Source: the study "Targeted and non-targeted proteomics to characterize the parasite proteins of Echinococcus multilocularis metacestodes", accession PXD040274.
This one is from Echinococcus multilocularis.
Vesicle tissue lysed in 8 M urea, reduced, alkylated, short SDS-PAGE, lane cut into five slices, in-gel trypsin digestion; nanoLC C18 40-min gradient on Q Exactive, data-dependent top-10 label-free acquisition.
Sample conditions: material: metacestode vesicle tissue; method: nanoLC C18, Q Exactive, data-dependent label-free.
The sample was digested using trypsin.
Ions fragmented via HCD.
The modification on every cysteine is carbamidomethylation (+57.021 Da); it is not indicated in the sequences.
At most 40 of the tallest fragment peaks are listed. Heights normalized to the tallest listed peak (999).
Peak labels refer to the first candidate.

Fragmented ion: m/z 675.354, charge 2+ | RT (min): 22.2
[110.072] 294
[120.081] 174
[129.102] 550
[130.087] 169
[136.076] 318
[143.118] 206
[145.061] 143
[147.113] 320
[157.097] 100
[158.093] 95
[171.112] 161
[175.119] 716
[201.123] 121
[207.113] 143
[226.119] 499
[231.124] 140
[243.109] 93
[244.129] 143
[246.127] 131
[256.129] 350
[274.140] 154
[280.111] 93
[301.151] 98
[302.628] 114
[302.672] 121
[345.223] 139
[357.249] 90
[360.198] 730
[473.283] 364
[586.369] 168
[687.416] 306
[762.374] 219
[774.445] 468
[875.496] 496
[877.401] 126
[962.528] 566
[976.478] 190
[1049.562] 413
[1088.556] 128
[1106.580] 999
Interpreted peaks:
mz,ion
175.119,y1
360.198,y3
473.283,y4
586.369,y5
687.416,y6
774.445,y7
875.496,y8
962.528,y9
1049.562,y10
1106.580,y11
145.061,b2
244.129,b3
301.151,b4
158.093,y1-NH3
226.119,b3-H2O
129.102,VG-CO internal
143.118,IG-CO internal
157.097,VG internal
171.112,IG internal
Leading candidate: GSVGSSTSTLIGQR - 0.99
Modified residues: none; Formula: C54H96N18O22; Calculated monoisotopic mass: 1348.6947 Da; Explained intensity: 67%; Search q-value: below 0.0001; Protein match: Dystrophins A:C:F:G:H (EmuJ_000067800, A0A087VXD5); Residues the ladder does not order: G1-S2, G12-Q13